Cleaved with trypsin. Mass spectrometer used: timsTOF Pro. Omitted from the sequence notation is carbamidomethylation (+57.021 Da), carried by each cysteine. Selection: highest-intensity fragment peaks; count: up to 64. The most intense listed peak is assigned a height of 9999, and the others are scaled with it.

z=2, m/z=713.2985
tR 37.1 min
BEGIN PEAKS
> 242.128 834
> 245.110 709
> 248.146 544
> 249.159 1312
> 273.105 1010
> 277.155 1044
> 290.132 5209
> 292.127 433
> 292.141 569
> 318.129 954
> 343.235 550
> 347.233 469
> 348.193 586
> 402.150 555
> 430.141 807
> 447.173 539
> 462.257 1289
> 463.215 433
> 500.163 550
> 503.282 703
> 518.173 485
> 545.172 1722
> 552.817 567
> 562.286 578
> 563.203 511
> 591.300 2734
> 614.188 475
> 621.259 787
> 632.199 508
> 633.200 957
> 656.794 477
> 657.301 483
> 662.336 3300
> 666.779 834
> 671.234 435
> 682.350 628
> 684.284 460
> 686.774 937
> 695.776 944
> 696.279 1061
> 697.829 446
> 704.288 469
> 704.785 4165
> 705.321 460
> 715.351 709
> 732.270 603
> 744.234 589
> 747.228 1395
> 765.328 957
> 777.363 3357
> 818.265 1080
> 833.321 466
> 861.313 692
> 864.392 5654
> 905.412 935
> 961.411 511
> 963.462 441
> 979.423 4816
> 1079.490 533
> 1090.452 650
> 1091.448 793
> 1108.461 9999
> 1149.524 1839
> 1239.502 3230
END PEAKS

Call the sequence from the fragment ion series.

The uncharged mass of the precursor at m/z 713.2985 (2+) is 1424.582 Da.

The y-ion series, read from the C-terminus, with a start of 19.018 (water plus a proton):
y 347.233: +328.215 = a gap, not read here
y 462.257: +115.024 = D
y 591.300: +129.043 = E
y 662.336: +71.036 = A
y 777.363: +115.027 = D
y 864.392: +87.029 = S
y 979.423: +115.031 = D
y 1108.461: +129.038 = E
y 1239.502: +131.041 = M
Last y ion to MH+: 186.09 = W

The b ladder begins at 1.007 (a proton) and is read from the N-terminus:
b2 318.129: +317.122 = possibly M + W (order not shown)
b3 447.173: +129.044 = E

Partial sequence: WMEDSDAED<gap 328.215>.

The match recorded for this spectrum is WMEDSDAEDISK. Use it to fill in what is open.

328.215 = ISK (calculated 328.211)
Peptide mass: 1424.577 Da (calculated).

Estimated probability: 0.99
Peaks accounted for: 290.132 is a2, 318.129 is b2, 347.233 is y3, 447.173 is b3, 462.257 is y4, 591.300 is y5, 662.336 is y6, 704.288 is parent-H2O(2+), 704.785 is parent-NH3(2+), 777.363 is y7, 864.392 is y8, 961.411 is y9-H2O, 979.423 is y9, 1090.452 is y10-H2O, 1091.448 is y10-NH3, 1108.461 is y10, 1239.502 is y11